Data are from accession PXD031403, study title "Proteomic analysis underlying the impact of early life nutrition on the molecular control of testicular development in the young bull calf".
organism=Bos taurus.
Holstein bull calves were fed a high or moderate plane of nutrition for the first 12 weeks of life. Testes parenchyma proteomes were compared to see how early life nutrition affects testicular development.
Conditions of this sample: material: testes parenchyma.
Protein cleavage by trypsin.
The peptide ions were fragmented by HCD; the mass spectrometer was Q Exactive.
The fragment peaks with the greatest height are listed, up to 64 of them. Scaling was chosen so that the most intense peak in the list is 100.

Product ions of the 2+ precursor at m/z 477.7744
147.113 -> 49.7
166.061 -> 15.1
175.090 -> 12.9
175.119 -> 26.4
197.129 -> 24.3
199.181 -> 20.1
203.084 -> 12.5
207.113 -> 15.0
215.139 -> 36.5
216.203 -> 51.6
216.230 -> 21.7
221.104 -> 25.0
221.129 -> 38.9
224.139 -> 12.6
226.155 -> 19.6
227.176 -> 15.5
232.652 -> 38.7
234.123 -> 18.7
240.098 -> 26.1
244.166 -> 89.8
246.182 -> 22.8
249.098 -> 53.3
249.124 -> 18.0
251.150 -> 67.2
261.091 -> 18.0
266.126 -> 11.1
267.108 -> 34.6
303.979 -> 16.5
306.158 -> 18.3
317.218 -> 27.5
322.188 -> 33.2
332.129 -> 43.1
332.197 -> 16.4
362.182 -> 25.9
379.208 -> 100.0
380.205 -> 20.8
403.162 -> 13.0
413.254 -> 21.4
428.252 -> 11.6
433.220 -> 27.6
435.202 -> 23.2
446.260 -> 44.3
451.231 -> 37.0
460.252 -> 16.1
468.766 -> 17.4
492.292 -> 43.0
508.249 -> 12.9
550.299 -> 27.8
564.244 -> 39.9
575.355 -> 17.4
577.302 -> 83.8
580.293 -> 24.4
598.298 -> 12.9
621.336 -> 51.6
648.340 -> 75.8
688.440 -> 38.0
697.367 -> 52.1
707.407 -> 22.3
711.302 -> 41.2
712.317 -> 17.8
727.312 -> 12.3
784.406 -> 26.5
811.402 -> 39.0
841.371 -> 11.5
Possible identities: {"EHLAFLPK": "near certain, 99%"}
PTMs: none; Calculated monoisotopic mass: 953.5335 Da; Mass error: +0.8 ppm; Backbone bonds with an ion: 7 of 7; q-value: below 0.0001; From protein: COMM domain containing 2 (COMMD2, A0AAA9TLK0); Location: 11-18; Organism: Bos taurus; Observed mass: 953.534 Da; Residues whose order the peaks leave open: none
Peak identities:
y2 244.166
b2-H2O 249.098
y1 147.113
y6 688.440
b4 451.231
b2 267.108
HLA internal 322.188
b4-H2O 433.220
b3-H2O 362.182
b5-H2O 580.293
y7^2+ 413.254
y2-H2O 226.155
y5 575.355
precursor-H2O^2+ 468.766
LAF internal 332.197
b5 598.298